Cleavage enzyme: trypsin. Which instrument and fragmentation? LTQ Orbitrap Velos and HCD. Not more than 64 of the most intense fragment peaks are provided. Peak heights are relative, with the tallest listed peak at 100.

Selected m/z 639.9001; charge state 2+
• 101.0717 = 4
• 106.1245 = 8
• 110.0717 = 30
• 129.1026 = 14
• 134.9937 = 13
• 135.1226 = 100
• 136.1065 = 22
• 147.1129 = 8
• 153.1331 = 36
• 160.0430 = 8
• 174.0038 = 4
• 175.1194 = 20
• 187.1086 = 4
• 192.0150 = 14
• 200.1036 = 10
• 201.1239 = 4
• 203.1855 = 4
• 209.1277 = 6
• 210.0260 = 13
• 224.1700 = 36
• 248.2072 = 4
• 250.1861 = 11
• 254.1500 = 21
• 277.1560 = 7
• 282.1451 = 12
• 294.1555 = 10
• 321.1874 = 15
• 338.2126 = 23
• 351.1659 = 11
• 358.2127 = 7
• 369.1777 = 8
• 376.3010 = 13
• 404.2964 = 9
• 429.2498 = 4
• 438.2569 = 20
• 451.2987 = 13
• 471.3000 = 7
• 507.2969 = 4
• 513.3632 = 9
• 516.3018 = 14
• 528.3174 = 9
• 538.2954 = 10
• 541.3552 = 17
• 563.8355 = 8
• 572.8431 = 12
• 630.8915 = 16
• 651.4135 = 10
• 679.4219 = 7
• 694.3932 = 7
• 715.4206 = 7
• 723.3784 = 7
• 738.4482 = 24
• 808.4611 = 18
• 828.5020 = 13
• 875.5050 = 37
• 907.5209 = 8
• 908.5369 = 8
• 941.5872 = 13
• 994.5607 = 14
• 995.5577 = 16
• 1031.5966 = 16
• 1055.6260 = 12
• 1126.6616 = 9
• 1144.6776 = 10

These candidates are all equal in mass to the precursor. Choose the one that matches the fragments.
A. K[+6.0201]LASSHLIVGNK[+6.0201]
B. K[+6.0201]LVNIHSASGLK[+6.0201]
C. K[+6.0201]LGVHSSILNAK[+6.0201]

Candidate C: K[+6.0201]LGVHSSILNAK[+6.0201]. Matched b and y ions: 8 for A, 9 for B and 24 for C.

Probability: 99%
Labelled peaks: H immonium 110.07, y1-H2O 135.12, y1-NH3 136.11, y1 153.13, int. SI 201.12, y2 224.17, b2 248.21, int. GVH 294.16, y3-NH3 321.19, y3 338.21, b7++ 358.21, a4 376.30, b4 404.30, y8-H2O++ 429.25, y8++ 438.26, y4 451.30, b9++ 471.30, y10-H2O++ 507.30, a5 513.36, y10++ 516.30, b10++ 528.32, b5 541.36, b11++ 563.84, y11++ 572.84, parent-H2O++ 630.89, y6 651.41, b7 715.42, y7 738.45, b8 828.50, y8 875.51, b9 941.59, y10 1031.60, b10 1055.63, b11 1126.66, y11 1144.68